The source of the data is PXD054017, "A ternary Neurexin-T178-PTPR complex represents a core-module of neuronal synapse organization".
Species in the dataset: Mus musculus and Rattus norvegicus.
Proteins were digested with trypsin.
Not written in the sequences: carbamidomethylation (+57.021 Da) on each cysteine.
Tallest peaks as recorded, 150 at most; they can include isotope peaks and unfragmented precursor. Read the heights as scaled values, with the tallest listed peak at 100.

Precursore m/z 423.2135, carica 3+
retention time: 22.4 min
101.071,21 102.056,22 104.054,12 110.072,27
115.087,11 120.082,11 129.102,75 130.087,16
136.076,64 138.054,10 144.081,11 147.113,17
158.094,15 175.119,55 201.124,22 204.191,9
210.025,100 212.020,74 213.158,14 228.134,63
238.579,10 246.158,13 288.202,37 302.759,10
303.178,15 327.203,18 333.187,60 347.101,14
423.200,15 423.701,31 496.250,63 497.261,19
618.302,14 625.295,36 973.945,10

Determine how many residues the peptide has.
It has 11 residues.

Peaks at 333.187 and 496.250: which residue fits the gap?
The spacing comes out at 163.063. That corresponds to tyrosine (Y), residue mass 163.063.

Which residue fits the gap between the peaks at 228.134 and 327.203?
The observed gap, 99.069, agrees with the residue mass of valine (V), 99.068.

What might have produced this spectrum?
VQVTSQEYSAR, probability 99%

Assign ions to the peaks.
101.07 Imm-Q, 102.06 Imm-E, 136.08 Imm-Y, 158.09 y1-NH3, 175.12 y1, 201.12 internal-VT, 228.13 b2, 246.16 y2, 327.20 b3, 333.19 y3, 496.25 y4, 625.30 y5

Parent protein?
Contactin-1 (Cntn1, P12960, Mus musculus), residues 859 to 869; the same sequence is also encoded elsewhere (other genes: 1).

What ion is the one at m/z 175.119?
The identity of the m/z 175.119 peak is y1: the last residue (R), charge 1+.